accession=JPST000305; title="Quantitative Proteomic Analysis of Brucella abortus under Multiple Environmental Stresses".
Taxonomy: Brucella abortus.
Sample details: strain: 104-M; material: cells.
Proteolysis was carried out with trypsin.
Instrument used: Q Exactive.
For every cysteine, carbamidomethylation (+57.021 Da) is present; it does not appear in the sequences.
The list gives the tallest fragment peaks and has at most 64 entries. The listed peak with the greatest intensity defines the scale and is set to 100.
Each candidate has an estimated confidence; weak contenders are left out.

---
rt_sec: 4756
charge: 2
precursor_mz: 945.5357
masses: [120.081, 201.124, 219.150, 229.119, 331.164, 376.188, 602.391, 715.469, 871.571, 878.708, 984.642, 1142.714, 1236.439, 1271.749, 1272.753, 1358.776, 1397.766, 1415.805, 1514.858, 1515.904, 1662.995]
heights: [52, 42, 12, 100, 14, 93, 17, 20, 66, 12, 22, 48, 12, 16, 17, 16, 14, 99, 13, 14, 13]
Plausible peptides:
* DIFVGSEGTLGVITAAVLK | 0.99
Formula: C86H144N20O27; Explained intensity: 87%; Stretches of unproven order: D1-I2, G8-T9, G11-V12, T14-K19
Peak identities: 120.081 is immonium F, 201.124 is a2, 229.119 is b2, 376.188 is b3, 602.391 is y6, 715.469 is y7, 871.571 is y9, 984.642 is y10, 1142.714 is y12, 1271.749 is y13, 1272.753 is y13 iso1, 1358.776 is y14, 1415.805 is y15, 1514.858 is y16